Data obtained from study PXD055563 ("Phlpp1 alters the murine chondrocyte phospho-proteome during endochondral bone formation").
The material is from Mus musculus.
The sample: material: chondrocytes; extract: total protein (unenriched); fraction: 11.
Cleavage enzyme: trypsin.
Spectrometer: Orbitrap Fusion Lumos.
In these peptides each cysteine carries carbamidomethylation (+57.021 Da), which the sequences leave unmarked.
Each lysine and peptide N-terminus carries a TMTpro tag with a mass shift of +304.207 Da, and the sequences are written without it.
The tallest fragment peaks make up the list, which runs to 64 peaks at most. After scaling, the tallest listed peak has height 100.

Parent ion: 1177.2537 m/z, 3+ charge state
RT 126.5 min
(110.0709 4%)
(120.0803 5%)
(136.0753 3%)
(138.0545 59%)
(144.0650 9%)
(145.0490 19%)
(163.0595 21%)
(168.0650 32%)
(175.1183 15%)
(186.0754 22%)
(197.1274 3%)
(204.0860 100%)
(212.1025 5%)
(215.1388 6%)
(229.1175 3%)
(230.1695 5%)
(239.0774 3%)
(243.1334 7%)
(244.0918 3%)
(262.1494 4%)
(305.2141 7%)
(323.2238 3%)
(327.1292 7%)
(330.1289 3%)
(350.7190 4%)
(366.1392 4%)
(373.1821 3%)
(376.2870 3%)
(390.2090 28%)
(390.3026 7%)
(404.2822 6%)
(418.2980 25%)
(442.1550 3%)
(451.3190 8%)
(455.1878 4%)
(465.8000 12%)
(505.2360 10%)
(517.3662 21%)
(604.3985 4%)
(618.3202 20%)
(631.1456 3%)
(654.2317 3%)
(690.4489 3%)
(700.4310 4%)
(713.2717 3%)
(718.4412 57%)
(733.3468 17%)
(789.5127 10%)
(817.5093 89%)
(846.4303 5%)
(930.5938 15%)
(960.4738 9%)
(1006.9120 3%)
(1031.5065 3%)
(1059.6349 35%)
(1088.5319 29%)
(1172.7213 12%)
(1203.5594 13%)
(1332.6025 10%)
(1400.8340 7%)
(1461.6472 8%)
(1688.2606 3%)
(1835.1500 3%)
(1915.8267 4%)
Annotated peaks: 175.1183 -> y1, 390.2090 -> y3, 505.2360 -> y4, 618.3202 -> y5, 733.3468 -> y6, 846.4303 -> y7, 960.4738 -> y8, 1031.5065 -> y9, 1088.5319 -> y10, 1203.5594 -> y11, 1332.6025 -> y12, 1461.6472 -> y13, 1915.8267 -> y17, 418.2980 -> b1, 517.3662 -> b2, 604.3985 -> b3, 718.4412 -> b4, 817.5093 -> b5, 930.5938 -> b6, 1059.6349 -> b7, 1172.7213 -> b8, 1400.8340 -> b10, 373.1821 -> y3-NH3, 700.4310 -> b4-H2O, 390.3026 -> a1, 690.4489 -> a4, 789.5127 -> a5, 212.1025 -> internal-PN, 215.1388 -> internal-IE-CO, 229.1175 -> internal-LD, 243.1334 -> internal-IE, 244.0918 -> internal-DQ, 327.1292 -> internal-DPN, 330.1289 -> internal-DVD, 442.1550 -> internal-DPND, 455.1878 -> internal-PNDQ, 713.2717 -> internal-PNDQEE, 305.2141 -> cleaved tag
Putative peptide: LVSNVIELLDVDPNDQEEDGANIDLDSQR (confidence 0.99)
Theoretical neutral mass: 3528.7392 Da | Mass error: +0.0 ppm | Matched intensity: 60% | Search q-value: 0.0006 | Protein: 26S proteasome regulatory subunit 6A (Psmc3, O88685) | Position in protein: 92-120 | Species: Mus musculus | Measured neutral mass: 3528.739 Da | Order not fixed by the main ion series: L9-D10, V11-D12, P13-Q16, S27-Q28